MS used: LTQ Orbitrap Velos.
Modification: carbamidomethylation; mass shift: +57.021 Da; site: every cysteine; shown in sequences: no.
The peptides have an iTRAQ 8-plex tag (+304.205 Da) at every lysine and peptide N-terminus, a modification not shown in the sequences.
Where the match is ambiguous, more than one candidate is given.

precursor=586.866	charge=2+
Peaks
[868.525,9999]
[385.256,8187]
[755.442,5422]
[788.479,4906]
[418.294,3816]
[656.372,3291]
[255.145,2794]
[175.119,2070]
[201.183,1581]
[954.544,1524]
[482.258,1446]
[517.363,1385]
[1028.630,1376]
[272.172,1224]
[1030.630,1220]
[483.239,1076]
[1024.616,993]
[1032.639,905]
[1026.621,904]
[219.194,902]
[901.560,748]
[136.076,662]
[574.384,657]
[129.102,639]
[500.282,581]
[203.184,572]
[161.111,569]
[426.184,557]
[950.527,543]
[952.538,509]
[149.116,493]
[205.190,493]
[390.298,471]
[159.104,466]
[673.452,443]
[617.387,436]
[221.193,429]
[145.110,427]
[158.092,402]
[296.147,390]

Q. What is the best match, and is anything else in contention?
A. LVGVDLPR (99%)

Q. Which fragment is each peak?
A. 158.092 = y1-NH3; 175.119 = y1; 255.145 = y2-NH3; 272.172 = y2; 385.256 = y3; 390.298 = a1; 418.294 = b1; 500.282 = y4; 517.363 = b2; 574.384 = b3; 656.372 = y6; 673.452 = b4; 755.442 = y7; 788.479 = b5; 901.560 = b6

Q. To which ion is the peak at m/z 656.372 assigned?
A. The ion observed at m/z 656.372 is y6. It represents the last 6 residues (GVDLPR), charge 1+.

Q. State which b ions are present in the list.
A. b1, b2, b3, b4, b5 and b6.

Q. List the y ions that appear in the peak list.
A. y1, y2, y3, y4, y6 and y7.